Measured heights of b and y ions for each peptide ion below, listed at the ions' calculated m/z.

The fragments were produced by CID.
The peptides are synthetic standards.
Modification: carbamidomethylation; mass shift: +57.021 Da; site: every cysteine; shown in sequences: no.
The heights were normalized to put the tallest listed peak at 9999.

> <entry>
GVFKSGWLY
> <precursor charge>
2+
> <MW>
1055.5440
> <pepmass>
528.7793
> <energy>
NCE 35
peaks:
875.4774 (9999) [b8] 900.4614 (4299) [y7] 182.0812 (3701) [y1] 450.7343 (2400) [y7++] 762.3933 (2400) [b7]
295.1652 (1700) [y2] 438.2423 (1300) [b8++] 625.2980 (1000) [y5] 753.3930 (1000) [y6] 432.2605 (700) [b4]
576.3140 (700) [b6] 481.2445 (600) [y3] 304.1656 (500) [b3] 157.0972 (300) [b2] 519.2925 (200) [b5]
$$$$

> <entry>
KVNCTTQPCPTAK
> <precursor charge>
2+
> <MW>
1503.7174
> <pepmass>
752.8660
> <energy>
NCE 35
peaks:
673.3338 (9999) [y6] 832.3982 (4099) [b7] 1277.5613 (3501) [y11] 1089.4816 (3100) [b9] 416.2504 (2700) [y4]
902.4400 (2199) [y8] 1003.4877 (1999) [y9] 1376.6296 (1700) [y12] 1163.5183 (1300) [y10] 704.3396 (1100) [b6]
1358.6191 (1000) [b12] 688.8185 (700) [y12++] 1287.5820 (700) [b11] 639.2843 (600) [y11++] 801.3923 (600) [y7]
416.7027 (400) [b7++] 576.2810 (400) [y5] 644.2947 (400) [b11++] 929.4509 (400) [b8] 319.1976 (300) [y3]
603.2919 (300) [b5] 218.1499 (200) [y2] 342.2136 (200) [b3] 502.2442 (200) [b4] 545.2444 (200) [b9++]
679.8132 (200) [b12++] 1186.5343 (200) [b10] 228.1707 (100) [b2] 582.2628 (100) [y10++] 593.7708 (100) [b10++]
$$$$

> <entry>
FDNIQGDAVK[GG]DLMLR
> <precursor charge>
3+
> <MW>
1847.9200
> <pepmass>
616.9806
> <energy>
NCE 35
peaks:
445.2498 (9999) [y6++] 793.9196 (9398) [y13++] 647.3545 (7597) [y5] 680.3561 (6601) [y11++] 530.3026 (6000) [y8++]
419.2435 (5600) [y3] 736.8981 (4599) [y12++] 889.4924 (4299) [y6] 532.3276 (3601) [y4] 851.4330 (3401) [y14++]
601.7936 (3300) [b10++] 490.2296 (3000) [b4] 494.7841 (2600) [y7++] 377.1456 (2199) [b3] 263.1026 (1999) [b2]
288.2030 (1800) [y2] 861.3737 (1800) [b8] 960.4421 (1700) [b9] 659.3071 (1600) [b11++] 587.8161 (1500) [y9++]
790.3366 (1200) [b7] 715.8492 (1000) [b12++] 675.3097 (500) [b6] 837.9114 (400) [b14++] 175.1190 (300) [y1]
781.3694 (300) [b13++] 988.5608 (300) [y7] 1059.5979 (300) [y8] 266.6674 (200) [y4++] 1231.6464 (100) [y10]
$$$$

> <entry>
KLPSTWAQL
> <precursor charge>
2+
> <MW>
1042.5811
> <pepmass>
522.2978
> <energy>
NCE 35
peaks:
802.4094 (9999) [y7] 456.7505 (8598) [b8++] 242.1863 (6401) [b2] 912.4938 (5800) [b8] 784.4352 (4899) [b7]
713.3981 (3501) [b6] 260.1605 (2099) [y2] 392.7213 (1899) [b7++] 618.3246 (1600) [y5] 331.1976 (1500) [y3]
426.2711 (1100) [b4] 705.3566 (1000) [y6] 915.4935 (800) [y8] 339.2391 (700) [b3] 357.2027 (600) [b6++]
527.3188 (500) [b5] 213.6392 (200) [b4++] 517.2769 (200) [y4]
$$$$

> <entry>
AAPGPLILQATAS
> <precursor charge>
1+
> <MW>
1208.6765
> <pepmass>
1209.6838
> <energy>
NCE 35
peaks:
1067.6095 (9999) [y11] 1104.6411 (6601) [b12] 1033.6040 (2700) [b11] 932.5564 (2400) [b10] 861.5193 (1200) [b9]
733.4607 (700) [b8] 620.3766 (500) [b7] 913.5353 (200) [y9] 590.3144 (100) [y6]
$$$$

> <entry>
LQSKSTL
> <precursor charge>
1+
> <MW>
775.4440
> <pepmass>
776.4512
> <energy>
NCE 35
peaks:
535.3086 (9999) [y5] 645.3566 (6699) [b6] 544.3090 (6298) [b5] 457.2769 (3200) [b4] 448.2766 (2099) [y4]
329.1819 (1500) [b3] 242.1499 (1400) [b2] 663.3672 (1000) [y6] 320.1816 (100) [y3]
$$$$

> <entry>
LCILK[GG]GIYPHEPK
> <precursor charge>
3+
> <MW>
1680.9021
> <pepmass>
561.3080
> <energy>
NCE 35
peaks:
704.9010 (9999) [y11++] 648.3589 (5800) [y10++] 607.3198 (5200) [y5] 719.8792 (4799) [b11++] 770.3832 (3300) [y6]
591.8170 (3100) [y9++] 784.9163 (2900) [y12++] 274.1220 (2800) [b2] 385.6952 (1999) [y6++] 387.2061 (1999) [b3]
244.1656 (1899) [y2] 470.7480 (1800) [y8++] 742.4280 (1400) [b5] 768.4056 (1300) [b12++] 912.5335 (1300) [b7]
500.2901 (1100) [b4] 510.2671 (900) [y4] 538.3021 (900) [b8++] 940.4887 (900) [y8] 304.1635 (700) [y5++]
799.4495 (600) [b6] 456.7704 (500) [b7++] 255.6372 (400) [y4++] 400.2284 (400) [b6++] 373.2082 (300) [y3]
655.3579 (300) [b10++] 1075.5969 (300) [b8] 442.2372 (200) [y7++] 883.4672 (200) [y7] 586.8284 (100) [b9++]
$$$$